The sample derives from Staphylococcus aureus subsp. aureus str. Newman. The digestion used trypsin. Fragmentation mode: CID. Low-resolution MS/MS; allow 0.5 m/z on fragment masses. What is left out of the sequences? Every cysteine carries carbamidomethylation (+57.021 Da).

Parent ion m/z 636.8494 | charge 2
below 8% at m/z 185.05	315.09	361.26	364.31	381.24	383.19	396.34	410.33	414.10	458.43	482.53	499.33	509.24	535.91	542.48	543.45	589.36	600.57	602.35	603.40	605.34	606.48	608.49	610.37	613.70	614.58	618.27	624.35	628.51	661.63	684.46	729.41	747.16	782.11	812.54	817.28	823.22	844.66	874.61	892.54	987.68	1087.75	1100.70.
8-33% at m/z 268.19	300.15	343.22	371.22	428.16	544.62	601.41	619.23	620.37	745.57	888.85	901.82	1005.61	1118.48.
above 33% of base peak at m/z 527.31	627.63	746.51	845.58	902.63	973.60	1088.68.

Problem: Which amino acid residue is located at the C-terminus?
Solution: That is lysine (K).

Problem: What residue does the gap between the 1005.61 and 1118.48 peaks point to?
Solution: The gap amounts to 112.87; the matching residue is leucine or isoleucine (L/I) at residue mass 113.08.

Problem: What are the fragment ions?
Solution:
y2 +LK[Label:13C(6)15N(2)] 268.19
y3 +I 381.24
y6 +DSY 746.51
y7 +V 845.58
y8 +G 902.63
y9 +A 973.60
y10 +D 1088.68
y11^2+ +L 601.41
b2 +AL 185.05
b3 +D 300.15
b4 +A 371.22
b5 +G 428.16
b6 +V 527.31
b9 +DSY 892.54
b10 +I 1005.61
b11 +L 1118.48
y3-17 364.31
b5-18 410.33
b6-18 509.24
b7-18 624.35
b11-18 1100.70
a4 343.22
a6 499.33
y4 or y10^2+ 544.62
precursor-18^2+ 627.63

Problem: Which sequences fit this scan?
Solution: ALDAGVDSYILK[Label:13C(6)15N(2)]
Confidence: almost certain

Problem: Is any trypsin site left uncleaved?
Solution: The peptide contains none.